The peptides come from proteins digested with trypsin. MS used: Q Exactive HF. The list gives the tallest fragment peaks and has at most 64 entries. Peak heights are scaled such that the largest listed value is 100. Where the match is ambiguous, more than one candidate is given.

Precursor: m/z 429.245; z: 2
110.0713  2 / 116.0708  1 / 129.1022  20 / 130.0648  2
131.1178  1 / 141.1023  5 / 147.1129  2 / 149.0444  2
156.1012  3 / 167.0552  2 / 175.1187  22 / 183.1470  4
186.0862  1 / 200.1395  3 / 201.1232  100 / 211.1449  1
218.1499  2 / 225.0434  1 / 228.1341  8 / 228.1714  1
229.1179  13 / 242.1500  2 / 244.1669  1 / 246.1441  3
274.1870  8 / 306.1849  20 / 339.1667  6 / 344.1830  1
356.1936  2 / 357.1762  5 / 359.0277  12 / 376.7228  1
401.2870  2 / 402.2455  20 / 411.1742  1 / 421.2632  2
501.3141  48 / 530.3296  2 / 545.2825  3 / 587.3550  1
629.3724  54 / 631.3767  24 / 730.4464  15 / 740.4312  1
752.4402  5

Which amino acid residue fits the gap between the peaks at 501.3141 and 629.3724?
Subtraction gives 128.0583, which matches the residue mass of glutamine (Q) (128.0586).

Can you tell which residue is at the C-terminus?
It is arginine (R).

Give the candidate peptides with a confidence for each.
DLQVQVR
Estimated confidence: firm

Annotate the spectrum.
y1+ 175.1187
y2+ 274.1870
y3+ 402.2455
y4+ 501.3141
y5+ 629.3724
b2+ 229.1179
b3+ 357.1762
b3-H2O+ 339.1667
a2+ 201.1232
int. QV-CO 200.1395
int. QV 228.1341
int. LQ 242.1500
int. QVQ 356.1936

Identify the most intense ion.
At m/z 201.1232: a2+, corresponding to the first 2 residues (DL), charge 1+, minus CO.

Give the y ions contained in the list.
y1, y2, y3, y4 and y5.

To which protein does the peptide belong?
Protein GPR108 (GPR108, Q9NPR9), residues 123 to 129.